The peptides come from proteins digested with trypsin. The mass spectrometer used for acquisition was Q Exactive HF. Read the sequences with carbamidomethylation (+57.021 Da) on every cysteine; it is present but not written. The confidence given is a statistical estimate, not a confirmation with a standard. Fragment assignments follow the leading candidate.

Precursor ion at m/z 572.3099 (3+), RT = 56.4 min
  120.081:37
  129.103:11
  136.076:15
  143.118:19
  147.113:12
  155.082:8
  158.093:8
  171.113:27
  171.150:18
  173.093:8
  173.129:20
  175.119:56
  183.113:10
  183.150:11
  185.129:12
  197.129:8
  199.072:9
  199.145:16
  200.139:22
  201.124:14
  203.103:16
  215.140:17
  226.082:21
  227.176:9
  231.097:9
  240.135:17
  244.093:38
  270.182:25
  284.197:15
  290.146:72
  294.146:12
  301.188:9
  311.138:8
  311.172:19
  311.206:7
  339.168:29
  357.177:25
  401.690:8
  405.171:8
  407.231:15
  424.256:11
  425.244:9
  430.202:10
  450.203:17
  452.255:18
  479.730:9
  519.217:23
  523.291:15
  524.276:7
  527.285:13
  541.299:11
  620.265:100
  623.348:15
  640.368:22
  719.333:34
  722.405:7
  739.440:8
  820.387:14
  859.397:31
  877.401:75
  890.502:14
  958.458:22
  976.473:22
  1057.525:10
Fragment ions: int. AV-CO at 143.118 | y1-NH3 at 158.093 | int. AV at 171.113 | int. VV-CO at 171.150 | int. TV-CO at 173.129 | y1 at 175.119 | int. TV-H2O at 183.113 | int. IA at 185.129 | int. VV at 199.145 | int. TV at 201.124 | b2-H2O at 226.082 | int. LI at 227.176 | b2 at 244.093 | int. AVV at 270.182 | int. IAV at 284.197 | y2 at 290.146 | b3-H2O at 339.168 | b3 at 357.177 | y7-H2O++ at 401.690 | y3 at 405.171 | y8-H2O++ at 430.202 | b4-H2O at 452.255 | y9-H2O++ at 479.730 | y4 at 519.217 | b5-H2O at 523.291 | b5-NH3 at 524.276 | b5 at 541.299 | y5 at 620.265 | b6 at 640.368 | y6 at 719.333 | b7-NH3 at 722.405 | b7 at 739.440 | y7 at 820.387 | y8-H2O at 859.397 | y8 at 877.401 | y9-H2O at 958.458 | y9 at 976.473 | y10-H2O at 1057.525
Ranked matches:
#1 ENLIAVVVGTVTNDDR	0.99
PTMs: none
Molecular formula: C72H123N21O27
Monoisotopic mass: 1713.8897 Da
Precursor error: +10.6 ppm
Explained intensity: 72%
Cleavages seen: 13 of 15
Measured neutral mass: 1713.908 Da
Stretches of unproven order: E1-N2, I4-A5